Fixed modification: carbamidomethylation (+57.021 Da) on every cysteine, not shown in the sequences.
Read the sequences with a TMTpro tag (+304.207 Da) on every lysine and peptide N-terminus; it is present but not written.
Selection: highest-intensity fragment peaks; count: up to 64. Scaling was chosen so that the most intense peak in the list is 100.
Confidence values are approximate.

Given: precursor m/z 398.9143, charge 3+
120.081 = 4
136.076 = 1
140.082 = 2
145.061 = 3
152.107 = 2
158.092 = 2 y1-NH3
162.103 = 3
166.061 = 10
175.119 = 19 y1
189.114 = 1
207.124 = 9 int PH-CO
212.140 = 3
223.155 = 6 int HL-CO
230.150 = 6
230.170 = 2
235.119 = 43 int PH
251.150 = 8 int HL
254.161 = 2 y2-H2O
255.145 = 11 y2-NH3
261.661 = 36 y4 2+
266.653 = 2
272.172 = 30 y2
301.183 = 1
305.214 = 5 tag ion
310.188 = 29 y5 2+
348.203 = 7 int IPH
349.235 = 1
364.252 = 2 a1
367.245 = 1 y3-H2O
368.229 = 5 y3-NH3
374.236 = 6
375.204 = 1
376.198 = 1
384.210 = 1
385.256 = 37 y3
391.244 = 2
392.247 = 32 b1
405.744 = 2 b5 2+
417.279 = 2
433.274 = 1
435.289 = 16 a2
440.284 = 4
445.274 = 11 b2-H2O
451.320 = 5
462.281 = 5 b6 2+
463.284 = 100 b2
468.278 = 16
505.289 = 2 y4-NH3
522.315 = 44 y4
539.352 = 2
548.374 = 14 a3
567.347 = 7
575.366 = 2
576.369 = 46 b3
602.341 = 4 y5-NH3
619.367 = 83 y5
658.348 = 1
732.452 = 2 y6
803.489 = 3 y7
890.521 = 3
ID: SAIPHLPR
Confidence: confident
Backbone bonds with an ion: 7 of 7; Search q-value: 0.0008; Observed mass: 1193.721 Da

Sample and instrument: Sample origin: Mus musculus. Experimental condition: extract: streptavidin-enriched biotinylated proteins; fraction: fraction 8. Proteins were cut into peptides with trypsin. MS2 fragmentation method: HCD.